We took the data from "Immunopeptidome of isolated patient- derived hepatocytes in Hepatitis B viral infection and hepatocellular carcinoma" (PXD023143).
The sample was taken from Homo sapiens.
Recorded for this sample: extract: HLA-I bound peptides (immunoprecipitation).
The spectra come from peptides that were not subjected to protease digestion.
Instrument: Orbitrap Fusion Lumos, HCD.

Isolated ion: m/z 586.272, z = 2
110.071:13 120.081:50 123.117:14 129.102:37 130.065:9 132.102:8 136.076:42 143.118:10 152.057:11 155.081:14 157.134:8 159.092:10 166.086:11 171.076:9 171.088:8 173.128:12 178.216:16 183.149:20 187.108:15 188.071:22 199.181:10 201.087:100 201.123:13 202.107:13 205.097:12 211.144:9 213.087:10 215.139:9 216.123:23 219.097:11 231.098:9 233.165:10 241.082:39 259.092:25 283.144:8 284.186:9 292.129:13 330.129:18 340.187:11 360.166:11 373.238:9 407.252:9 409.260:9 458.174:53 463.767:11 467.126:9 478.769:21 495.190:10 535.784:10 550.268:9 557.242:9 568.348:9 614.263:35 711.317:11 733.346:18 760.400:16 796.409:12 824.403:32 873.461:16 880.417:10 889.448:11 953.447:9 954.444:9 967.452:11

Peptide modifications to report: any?
Yes, it carries oxidation on M3.

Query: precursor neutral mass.
Neutral mass: 1170.529 Da; formula: (m/z − 1.00728) × 2.

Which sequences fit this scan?
FYM(ox)VGPIEEA
Conf.: secure, 99%

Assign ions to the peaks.
y2 219.10
b3 458.17
b4 557.24
b5 614.26
b6 711.32
b7 824.40
b8 953.45
y2-H2O 201.09
y3-H2O 330.13
b5-CH4SO 550.27
b7-CH4SO 760.40
b8-CH4SO 889.45
a2 283.14
a7 796.41
internal PIE 340.19
F immonium 120.08
Y immonium 136.08
b8 iso1 954.44

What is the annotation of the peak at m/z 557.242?
That's b4 at m/z 557.242, in other words the first 4 residues (FYMV), charge 1+.

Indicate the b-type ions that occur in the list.
b3, b4, b5, b6, b7 and b8.

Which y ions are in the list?
y2.